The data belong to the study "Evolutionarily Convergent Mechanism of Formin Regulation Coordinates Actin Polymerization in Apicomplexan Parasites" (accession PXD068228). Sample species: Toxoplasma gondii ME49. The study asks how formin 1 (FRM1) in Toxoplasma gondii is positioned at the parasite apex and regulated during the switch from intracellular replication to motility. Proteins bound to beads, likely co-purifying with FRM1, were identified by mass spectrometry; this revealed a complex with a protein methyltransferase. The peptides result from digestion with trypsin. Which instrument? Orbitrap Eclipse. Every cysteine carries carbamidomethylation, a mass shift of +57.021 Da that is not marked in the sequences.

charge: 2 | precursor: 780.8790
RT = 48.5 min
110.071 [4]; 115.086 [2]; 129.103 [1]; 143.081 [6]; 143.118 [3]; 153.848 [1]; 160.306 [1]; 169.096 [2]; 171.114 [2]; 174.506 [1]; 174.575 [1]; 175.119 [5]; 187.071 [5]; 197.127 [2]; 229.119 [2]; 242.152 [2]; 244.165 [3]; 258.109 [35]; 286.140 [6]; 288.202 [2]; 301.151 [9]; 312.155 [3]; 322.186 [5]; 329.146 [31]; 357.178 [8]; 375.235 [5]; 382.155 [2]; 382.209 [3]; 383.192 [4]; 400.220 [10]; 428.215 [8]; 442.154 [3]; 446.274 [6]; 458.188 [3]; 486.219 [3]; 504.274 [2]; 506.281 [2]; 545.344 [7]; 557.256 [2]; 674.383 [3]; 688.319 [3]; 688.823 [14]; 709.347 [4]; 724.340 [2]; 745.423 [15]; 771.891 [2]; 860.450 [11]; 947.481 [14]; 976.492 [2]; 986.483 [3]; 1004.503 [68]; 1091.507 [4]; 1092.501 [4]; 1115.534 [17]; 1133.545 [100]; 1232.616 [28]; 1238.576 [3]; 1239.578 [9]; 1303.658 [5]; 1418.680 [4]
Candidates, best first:
- AADAVEGSDAEVASLR - 0.99
Modified residues: none | Molecular formula: C63H105N19O27 | Theoretical neutral mass: 1559.7427 Da | Error: +0.5 ppm | Backbone bonds with an ion: 14 of 15 | From protein: Transducin beta-like protein TBL1 (TBL1, A0A125YX34) | Protein positions: 610-625 | Taxon: Toxoplasma gondii | Precursor neutral mass: 1559.743 Da
Explained peaks:
  115.09 a2
  143.08 b2
  143.12 int. AV-28
  171.11 int. AV
  175.12 y1
  187.07 int. AD
  229.12 int. VE
  258.11 b3
  286.14 int. DAV
  288.20 y2
  301.15 a4
  329.15 b4
  357.18 int. ADAV
  375.24 y3
  400.22 a5
  428.22 b5
  446.27 y4
  545.34 y5
  557.26 b6
  674.38 y6
  745.42 y7
  860.45 y8
  947.48 y9
  986.48 y10-18
  1004.50 y10
  1115.53 y11-18
  1133.55 y11
  1232.62 y12
  1303.66 y13
  1418.68 y14